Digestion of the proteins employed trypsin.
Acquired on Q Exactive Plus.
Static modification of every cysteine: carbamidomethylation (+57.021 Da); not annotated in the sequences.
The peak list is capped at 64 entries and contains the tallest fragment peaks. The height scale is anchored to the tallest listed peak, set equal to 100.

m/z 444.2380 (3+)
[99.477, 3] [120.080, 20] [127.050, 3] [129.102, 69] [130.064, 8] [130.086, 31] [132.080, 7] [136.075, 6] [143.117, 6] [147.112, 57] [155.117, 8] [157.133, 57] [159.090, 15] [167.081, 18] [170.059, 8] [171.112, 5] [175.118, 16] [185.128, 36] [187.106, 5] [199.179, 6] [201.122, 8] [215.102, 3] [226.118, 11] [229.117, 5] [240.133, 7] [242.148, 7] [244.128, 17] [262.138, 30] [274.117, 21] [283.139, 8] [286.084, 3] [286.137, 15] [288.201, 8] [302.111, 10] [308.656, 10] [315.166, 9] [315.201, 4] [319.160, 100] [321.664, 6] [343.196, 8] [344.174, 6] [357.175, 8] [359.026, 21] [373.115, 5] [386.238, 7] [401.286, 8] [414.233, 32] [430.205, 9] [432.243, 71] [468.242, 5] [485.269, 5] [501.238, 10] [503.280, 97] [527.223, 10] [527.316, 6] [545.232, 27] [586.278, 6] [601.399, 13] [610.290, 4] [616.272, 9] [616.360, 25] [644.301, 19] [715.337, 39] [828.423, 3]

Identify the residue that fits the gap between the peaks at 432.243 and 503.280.
The two peaks differ by 71.037; this matches alanine (A), residue mass 71.037.

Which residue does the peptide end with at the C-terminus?
K (lysine).

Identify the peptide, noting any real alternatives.
DWKDVAIALGDK (99%)

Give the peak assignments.
y1 at 147.112 | y2 at 262.138 | y3 at 319.160 | y4 at 432.243 | y5 at 503.280 | y6 at 616.360 | b2 at 302.111 | b3 at 430.205 | b4 at 545.232 | b5 at 644.301 | b6 at 715.337 | b7 at 828.423 | y1-H2O at 129.102 | y1-NH3 at 130.086 | y2-H2O at 244.128 | y4-H2O at 414.233 | y5-H2O at 485.269 | b4-H2O at 527.223 | a2 at 274.117 | int VA-CO at 143.117 | int AI-CO at 157.133 | int VA at 171.112 | int AI at 185.128 | int DV-CO at 187.106 | int DV at 215.102 | int ALG at 242.148 | int DVA at 286.137 | int KDV at 343.196 | int ALGD at 357.175 | imm(W) at 159.090

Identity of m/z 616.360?
What appears at m/z 616.360 is y6, namely the last 6 residues (IALGDK), charge 1+.